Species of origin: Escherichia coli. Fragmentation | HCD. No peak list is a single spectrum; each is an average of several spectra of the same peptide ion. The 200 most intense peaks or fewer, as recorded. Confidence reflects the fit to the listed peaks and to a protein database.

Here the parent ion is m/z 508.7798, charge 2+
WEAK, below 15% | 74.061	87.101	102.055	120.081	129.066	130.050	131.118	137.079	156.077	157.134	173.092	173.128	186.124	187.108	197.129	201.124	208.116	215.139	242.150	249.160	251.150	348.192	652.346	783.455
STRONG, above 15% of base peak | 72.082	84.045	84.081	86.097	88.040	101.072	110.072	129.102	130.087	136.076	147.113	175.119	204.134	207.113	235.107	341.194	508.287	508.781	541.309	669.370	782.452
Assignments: 84.045: imm(Q-NH3), 84.081: imm(K-NH3), 86.097: imm(L/I), 87.101: imm(L/I) isotope, 101.072: imm(Q), 110.072: imm(H), 129.102: y1-H2O, 130.087: y1-NH3, 136.076: imm(Y), 137.079: imm(Y) isotope, 147.113: y1, 173.128: internal SI-CO, 186.124: y2-H2O, 187.108: y2-NH3, 201.124: internal SI, 204.134: y2, 207.113: a2, 208.116: a2 isotope, 235.107: b2, 242.150: internal LQ, 251.150: internal IH, 341.194: y3, 348.192: b3, 508.781: prec++, 541.309: y5, 652.346: y6-NH3, 669.370: y6, 782.452: y7, 783.455: y7 isotope
Proposed peptides:
1. AYLQSIHGK (almost certain, 99%)
Calculated monoisotopic mass: 1015.5451 Da
Matched intensity: 78%
Cleavages seen: 6 of 8
Source protein: Pirin-like protein YhaK (yhaK, P42624)